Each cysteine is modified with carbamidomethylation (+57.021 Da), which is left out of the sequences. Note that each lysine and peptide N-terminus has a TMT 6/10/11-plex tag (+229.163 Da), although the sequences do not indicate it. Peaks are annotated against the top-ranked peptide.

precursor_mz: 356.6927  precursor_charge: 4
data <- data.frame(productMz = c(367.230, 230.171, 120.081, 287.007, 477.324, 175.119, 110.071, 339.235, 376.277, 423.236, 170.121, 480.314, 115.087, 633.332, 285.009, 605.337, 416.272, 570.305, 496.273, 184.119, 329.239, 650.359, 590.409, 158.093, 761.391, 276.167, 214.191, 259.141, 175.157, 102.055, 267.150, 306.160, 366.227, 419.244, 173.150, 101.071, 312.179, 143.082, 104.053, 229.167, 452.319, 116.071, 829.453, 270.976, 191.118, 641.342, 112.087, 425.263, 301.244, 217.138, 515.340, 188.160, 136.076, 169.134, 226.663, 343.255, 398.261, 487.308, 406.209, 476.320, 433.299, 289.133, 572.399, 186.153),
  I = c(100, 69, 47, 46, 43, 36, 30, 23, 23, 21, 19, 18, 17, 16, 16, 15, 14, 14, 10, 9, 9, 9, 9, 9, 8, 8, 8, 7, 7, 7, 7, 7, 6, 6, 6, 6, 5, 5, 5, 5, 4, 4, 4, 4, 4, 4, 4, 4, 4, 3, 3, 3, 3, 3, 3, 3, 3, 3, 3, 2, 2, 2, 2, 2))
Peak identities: 367.230 -> b(1) | 230.171 -> intact tag | 175.119 -> y(1) | 110.071 -> imm H | 339.235 -> a(1) | 633.332 -> b(3) | 605.337 -> a(3) | 496.273 -> b(2) | 184.119 -> b(1) 2+ | 158.093 -> y(1)-NH3 | 761.391 -> b(4) | 102.055 -> imm E | 306.160 -> y(2) | 419.244 -> y(3) | 101.071 -> imm Q | 104.053 -> imm M | 112.087 -> imm R-NH3 | 289.133 -> y(2)-NH3
Match: HEHQLMLMR
Match confidence: near certain, 99%
Modified residues: only the fixed ones
Monoisotopic mass: 1422.7427 Da
Share of listed intensity explained: 45%
Cleavages seen: 7 of 8
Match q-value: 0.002
From protein: Paraspeckle component 1 (PSPC1, Q8WXF1)
Residues the ladder does not order: L5-M6

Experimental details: The origin of the sample is Homo sapiens. Sample details: strain: iPSC line with NKX2-1 GFP and SFTPC tdTomato reporters; material: iPSC-derived alveolar epithelial type 2 cells; genotype: doxycycline-inducible KRAS G12D in AAVS1; extract: whole proteome; tmt mix: doxycycline vs vehicle. The peptides result from digestion with trypsin. Mass spectrometer used: Q Exactive HF-X. Fragment peaks have been charge-reduced to 1+ wherever their charge could be determined.